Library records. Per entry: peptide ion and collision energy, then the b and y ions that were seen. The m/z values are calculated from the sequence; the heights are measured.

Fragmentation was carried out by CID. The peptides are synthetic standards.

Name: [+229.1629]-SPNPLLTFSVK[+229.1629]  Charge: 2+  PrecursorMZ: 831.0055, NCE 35
317.20	490	b(1)
376.28	470	y(1)
405.75	40	y(5)++
475.34	220	y(2)
528.30	519	b(3)
562.38	529	y(3)
567.36	90	y(8)++
625.35	90	b(4)
672.91	110	y(10)++
709.44	490	y(4)
738.43	509	b(5)
810.49	999	y(5)
851.52	519	b(6)
923.58	509	y(6)
952.57	190	b(7)
1036.66	100	y(7)
1099.63	140	b(8)
1133.71	749	y(8)
1186.67	180	b(9)
1247.76	70	y(9)
1285.74	110	b(10)
1344.81	869	y(10)

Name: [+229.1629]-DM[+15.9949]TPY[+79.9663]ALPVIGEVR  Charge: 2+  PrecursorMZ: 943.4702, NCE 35
274.19	60	y(2)
345.20	320	b(1)
385.23	20	y(7)++
403.23	20	y(3)
460.25	150	y(4)
492.23	110	b(2)
573.34	170	y(5)
593.28	380	b(3)
647.33	20	y(11)++
672.40	20	y(6)
690.33	10	b(4)
769.46	509	y(7)
771.38	30	y(13)++
882.54	110	y(8)
953.58	40	y(9)
1004.40	50	b(6)
1117.48	220	b(7)
1196.61	50	y(10)
1214.54	70	b(8)
1293.66	999	y(11)
1313.60	90	b(9)
1394.71	180	y(12)
1426.69	80	b(10)
1541.74	100	y(13)
1612.75	80	b(12)
1711.82	60	b(13)

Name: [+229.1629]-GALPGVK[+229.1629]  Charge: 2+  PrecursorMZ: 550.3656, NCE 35
287.19	70	b(1)
315.21	10	y(4)++
358.23	300	b(2)
371.75	20	y(5)++
376.28	230	y(1)
471.31	769	b(3)
475.34	40	y(2)
532.37	150	y(3)
568.37	20	b(4)
625.39	40	b(5)
629.42	999	y(4)
724.46	110	b(6)
742.50	150	y(5)
813.54	40	y(6)

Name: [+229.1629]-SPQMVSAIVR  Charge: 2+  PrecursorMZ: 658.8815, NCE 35
273.17	10	y(5)++
274.19	20	y(2)
317.20	370	b(1)
387.27	80	y(3)
458.31	30	y(4)
500.78	30	y(9)++
542.31	120	b(3)
545.34	120	y(5)
644.41	310	y(6)
673.35	120	b(4)
772.42	130	b(5)
775.45	110	y(7)
859.45	60	b(6)
903.51	40	y(8)
930.49	190	b(7)
1000.56	999	y(9)
1043.58	200	b(8)
1142.64	230	b(9)

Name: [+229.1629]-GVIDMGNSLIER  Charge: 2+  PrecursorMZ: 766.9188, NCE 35
287.19	100	b(1)
304.16	20	y(2)
386.26	170	b(2)
417.25	10	y(3)
499.34	120	b(3)
517.75	20	y(9)++
530.33	30	y(4)
614.37	999	b(4)
617.36	30	y(5)
731.40	30	y(6)
745.41	130	b(5)
788.43	80	y(7)
802.43	50	b(6)
916.48	60	b(7)
919.47	979	y(8)
1003.51	80	b(8)
1034.49	170	y(9)
1116.59	100	b(9)
1147.58	170	y(10)
1229.68	90	b(10)
1246.65	40	y(11)
1358.72	170	b(11)

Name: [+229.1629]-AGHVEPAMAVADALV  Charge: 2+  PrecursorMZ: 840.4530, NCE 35
511.77	30	b(8)++
547.29	120	b(9)++
594.36	20	b(4)
596.82	150	b(10)++
632.34	100	b(11)++
689.85	609	b(12)++
723.40	80	b(5)
725.37	999	b(13)++
781.91	240	b(14)++
891.49	10	b(7)
957.51	30	y(10)
1022.53	20	b(8)
1093.57	30	b(9)
1192.63	40	b(10)

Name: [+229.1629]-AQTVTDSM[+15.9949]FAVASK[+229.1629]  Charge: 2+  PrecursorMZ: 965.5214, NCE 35
301.21	60	b(1)
376.28	110	y(1)
429.27	130	b(2)
463.31	210	y(2)
530.31	170	b(3)
534.34	310	y(3)
629.38	280	b(4)
633.41	140	y(4)
704.45	140	y(5)
730.43	130	b(5)
845.46	999	b(6)
851.52	120	y(6)
932.49	90	b(7)
998.55	40	y(7)
1079.52	50	b(8)
1085.59	440	y(8)
1200.61	80	y(9)
1226.59	70	b(9)
1297.63	80	b(10)
1301.66	170	y(10)
1396.70	150	b(11)
1400.73	50	y(11)
1467.74	90	b(12)
1501.78	50	y(12)
1554.77	30	b(13)
1629.84	20	y(13)

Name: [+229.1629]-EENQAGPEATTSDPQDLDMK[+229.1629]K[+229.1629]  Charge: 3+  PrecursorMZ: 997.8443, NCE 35
359.21	30	b(1)
376.28	91	y(1)
432.79	424	y(3)++
488.26	61	b(2)
602.30	61	b(3)
604.36	61	y(6)++
730.36	151	b(4)
733.53	61	y(2)
801.39	242	b(5)
817.94	30	y(10)++
858.42	212	b(6)
864.57	121	y(3)
918.99	61	y(12)++
954.51	61	y(13)++
955.47	121	b(7)
979.60	151	y(4)
1067.56	61	y(15)++
1084.51	121	b(8)
1092.69	91	y(5)
1096.07	121	y(16)++
1131.59	121	y(17)++
1155.55	121	b(9)
1207.71	61	y(6)
1252.64	91	y(19)++
1256.60	61	b(10)
1308.63	61	b(20)++
1357.64	30	b(11)
1432.82	212	y(8)
1559.70	999	b(13)
1634.88	30	y(10)
1899.84	121	b(16)

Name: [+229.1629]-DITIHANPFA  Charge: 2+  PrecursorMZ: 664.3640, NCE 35
237.12	50	y(2)
334.18	370	y(3)
345.20	40	b(1)
405.24	300	b(5)++
440.76	250	b(6)++
448.22	120	y(4)
458.28	30	b(2)
497.78	999	b(7)++
519.26	20	y(5)
546.31	350	b(8)++
559.33	150	b(3)
619.84	320	b(9)++
656.32	150	y(6)
672.41	270	b(4)
769.40	30	y(7)
809.47	300	b(5)
870.45	10	y(8)
880.51	340	b(6)
983.53	20	y(9)
994.55	729	b(7)

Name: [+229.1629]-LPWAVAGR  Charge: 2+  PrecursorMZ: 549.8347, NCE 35
175.12	30	y(1)
303.18	10	y(3)
343.25	420	b(1)
378.71	10	y(7)++
402.25	10	y(4)
473.28	30	y(5)
626.39	20	b(3)
659.36	20	y(6)
697.42	90	b(4)
756.42	999	y(7)
796.49	100	b(5)
867.53	60	b(6)
924.55	60	b(7)

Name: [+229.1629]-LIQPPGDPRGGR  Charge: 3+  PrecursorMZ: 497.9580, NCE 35
271.66	999	y(5)++
289.16	30	y(3)
454.74	10	y(9)++
456.34	10	b(2)
584.40	40	b(3)
950.55	260	b(7)